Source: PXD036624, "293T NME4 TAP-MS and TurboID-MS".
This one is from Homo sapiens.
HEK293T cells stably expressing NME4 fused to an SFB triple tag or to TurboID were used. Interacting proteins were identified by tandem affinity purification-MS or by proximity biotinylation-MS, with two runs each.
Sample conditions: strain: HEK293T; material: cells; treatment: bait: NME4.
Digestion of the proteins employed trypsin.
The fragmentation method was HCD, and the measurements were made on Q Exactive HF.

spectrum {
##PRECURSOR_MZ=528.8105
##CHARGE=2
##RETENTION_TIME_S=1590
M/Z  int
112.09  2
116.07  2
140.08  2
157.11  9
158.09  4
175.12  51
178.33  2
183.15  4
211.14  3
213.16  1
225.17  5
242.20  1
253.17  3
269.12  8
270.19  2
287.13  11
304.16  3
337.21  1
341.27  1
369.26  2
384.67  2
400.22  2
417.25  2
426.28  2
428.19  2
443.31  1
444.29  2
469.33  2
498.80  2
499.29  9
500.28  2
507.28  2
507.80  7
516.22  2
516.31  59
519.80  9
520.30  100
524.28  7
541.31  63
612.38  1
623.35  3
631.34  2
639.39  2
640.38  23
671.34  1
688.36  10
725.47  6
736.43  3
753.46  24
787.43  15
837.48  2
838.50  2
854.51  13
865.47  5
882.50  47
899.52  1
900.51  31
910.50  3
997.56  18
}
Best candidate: RLVGDVIQ(+0.98)R, 0.99
Elemental formula: C45H81N15O14; Share of listed intensity explained: 87%; Species: Homo sapiens; Observed mass: 1055.606 Da
Ions assigned:
imm. R-NH3 112.09
y1-H2O 157.11
y1-NH3 158.09
y1 175.12
int LV 213.16
a2 242.20
b2-NH3 253.17
b2 270.19
y2-NH3 287.13
y2 304.16
a3 341.27
b3 369.26
y3-NH3 400.22
y3 417.25
b4 426.28
y4-NH3 499.29
y4 516.31
prec-H2O^2 519.80
prec-NH3^2 520.30
b5-NH3 524.28
b5 541.31
a6 612.38
b6-NH3 623.35
y5 631.34
b6 640.38
y6-NH3 671.34
y6 688.36
a7 725.47
b7-NH3 736.43
b7 753.46
y7 787.43
a8 854.51
b8-NH3 865.47
b8 882.50
y8 900.51